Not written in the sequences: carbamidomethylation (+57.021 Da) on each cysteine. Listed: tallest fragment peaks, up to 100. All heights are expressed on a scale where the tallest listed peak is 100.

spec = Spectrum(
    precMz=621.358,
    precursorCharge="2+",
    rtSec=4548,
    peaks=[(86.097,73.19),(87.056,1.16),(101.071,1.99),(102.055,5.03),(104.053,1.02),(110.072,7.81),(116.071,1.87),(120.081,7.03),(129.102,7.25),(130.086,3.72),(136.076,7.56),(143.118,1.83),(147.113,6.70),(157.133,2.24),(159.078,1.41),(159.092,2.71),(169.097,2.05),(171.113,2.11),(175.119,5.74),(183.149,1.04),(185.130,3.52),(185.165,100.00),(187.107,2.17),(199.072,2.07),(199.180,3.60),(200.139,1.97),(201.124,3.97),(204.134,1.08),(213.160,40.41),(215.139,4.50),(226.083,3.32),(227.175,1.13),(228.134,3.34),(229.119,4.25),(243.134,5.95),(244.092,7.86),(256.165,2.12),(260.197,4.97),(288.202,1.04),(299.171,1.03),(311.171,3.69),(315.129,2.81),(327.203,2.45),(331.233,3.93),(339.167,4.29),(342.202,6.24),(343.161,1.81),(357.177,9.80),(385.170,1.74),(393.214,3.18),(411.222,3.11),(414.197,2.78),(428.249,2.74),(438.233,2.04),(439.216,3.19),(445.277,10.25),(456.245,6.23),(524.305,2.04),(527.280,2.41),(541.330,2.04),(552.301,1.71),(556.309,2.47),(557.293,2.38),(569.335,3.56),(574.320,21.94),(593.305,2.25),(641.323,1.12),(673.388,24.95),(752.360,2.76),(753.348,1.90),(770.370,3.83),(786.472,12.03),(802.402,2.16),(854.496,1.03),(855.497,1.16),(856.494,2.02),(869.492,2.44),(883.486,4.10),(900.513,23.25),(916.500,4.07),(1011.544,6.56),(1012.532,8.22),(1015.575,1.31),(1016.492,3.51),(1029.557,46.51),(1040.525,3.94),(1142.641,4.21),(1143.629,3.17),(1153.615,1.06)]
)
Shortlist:
  VIENLVENALK (0.75)
  VIENLVENAIK (0.20)
Peak assignments (top candidate):
mz,ion
86.097,L/I immonium
87.056,N immonium
102.055,E immonium
129.102,y1-H2O
130.086,y1-NH3
147.113,y1
157.133,internal-AL-CO
185.130,internal-AL
185.165,a2
200.139,internal-NL-CO
201.124,internal-VE-CO
213.160,b2
215.139,internal-IE-CO
226.083,internal-EN-H2O
228.134,internal-NL
229.119,internal-VE
243.134,internal-IE
244.092,internal-EN
260.197,y2
299.171,internal-NAL
315.129,internal-ENA
327.203,internal-NLV
331.233,y3
339.167,internal-IEN-H2O
342.202,b3
343.161,internal-VEN
357.177,internal-IEN
414.197,internal-VENA
428.249,y4-NH3
438.233,b4-H2O
439.216,b4-NH3
445.277,y4
456.245,b4
541.330,a5
552.301,b5-NH3
556.309,y5-H2O
557.293,y5-NH3
569.335,b5
574.320,y5
673.388,y6
786.472,y7
883.486,y8-NH3
900.513,y8
1011.544,y9-H2O
1012.532,y9-NH3
1029.557,y9
1142.641,y10

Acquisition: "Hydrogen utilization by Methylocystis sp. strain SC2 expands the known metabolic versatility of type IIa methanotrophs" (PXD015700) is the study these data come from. Species: Methylocystis hydrogenophila. Recorded for this sample: strain: SC2; material: cells. Digestion protease: trypsin. The instrument used was Q Exactive.